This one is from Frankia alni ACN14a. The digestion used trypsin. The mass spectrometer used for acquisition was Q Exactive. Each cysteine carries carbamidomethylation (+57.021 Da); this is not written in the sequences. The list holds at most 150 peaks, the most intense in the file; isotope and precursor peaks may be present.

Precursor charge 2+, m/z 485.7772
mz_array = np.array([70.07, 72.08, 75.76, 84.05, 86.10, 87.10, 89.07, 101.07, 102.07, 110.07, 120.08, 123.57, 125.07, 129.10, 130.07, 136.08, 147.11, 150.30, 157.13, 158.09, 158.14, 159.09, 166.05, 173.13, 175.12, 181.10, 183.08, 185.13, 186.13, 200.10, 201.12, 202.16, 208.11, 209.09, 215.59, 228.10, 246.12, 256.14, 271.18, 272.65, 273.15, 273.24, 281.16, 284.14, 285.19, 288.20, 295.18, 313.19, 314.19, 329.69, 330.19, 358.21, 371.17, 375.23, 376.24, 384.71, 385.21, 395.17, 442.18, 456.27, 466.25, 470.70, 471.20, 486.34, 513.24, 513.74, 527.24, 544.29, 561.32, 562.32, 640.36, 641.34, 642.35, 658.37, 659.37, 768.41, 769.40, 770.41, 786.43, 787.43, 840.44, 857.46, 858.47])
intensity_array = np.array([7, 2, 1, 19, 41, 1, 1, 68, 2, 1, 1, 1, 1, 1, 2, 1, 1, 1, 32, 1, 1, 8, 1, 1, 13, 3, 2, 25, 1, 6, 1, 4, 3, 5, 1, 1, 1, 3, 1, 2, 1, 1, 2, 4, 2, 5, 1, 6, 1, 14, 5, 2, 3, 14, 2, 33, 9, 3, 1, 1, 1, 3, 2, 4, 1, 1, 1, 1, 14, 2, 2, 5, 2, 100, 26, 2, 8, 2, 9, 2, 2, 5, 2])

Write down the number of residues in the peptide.
Number of residues: 8.

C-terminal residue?
Arginine (R)

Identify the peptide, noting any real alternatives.
LAQPWSLR (99%)

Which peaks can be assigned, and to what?
175.12 (y1), 288.20 (y2), 375.23 (y3), 561.32 (y4), 281.16 (y4 2+), 658.37 (y5), 329.69 (y5 2+), 786.43 (y6), 857.46 (y7), 185.13 (b2), 313.19 (b3), 158.09 (y1-NH3), 271.18 (y2-NH3), 358.21 (y3-NH3), 544.29 (y4-NH3), 272.65 (y4-NH3 2+), 640.36 (y5-H2O), 641.34 (y5-NH3), 768.41 (y6-H2O), 769.40 (y6-NH3), 384.71 (y6-H2O 2+), 840.44 (y7-NH3), 295.18 (b3-H2O), 157.13 (a2), 285.19 (a3), 173.13 (int SL-CO), 200.10 (int AQ), 201.12 (int SL), 284.14 (int PW), 371.17 (int PWS), 70.07 (immonium P), 84.05 (immonium Q-NH3), 86.10 (immonium L/I), 101.07 (immonium Q), 159.09 (immonium W), 87.10 (immonium L/I iso1), 102.07 (immonium Q iso1), 158.14 (a2 iso1), 186.13 (b2 iso1), 273.15 (y4-NH3 2+ iso1), 314.19 (b3 iso1), 330.19 (y5 2+ iso1), 376.24 (y3 iso1), 385.21 (y6-H2O 2+ iso1), 562.32 (y4 iso1), 642.35 (y5-NH3 iso1), 659.37 (y5 iso1), 770.41 (y6-NH3 iso1), 787.43 (y6 iso1)

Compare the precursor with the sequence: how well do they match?
The calculated m/z is 485.7771, so the error is +0.3 ppm.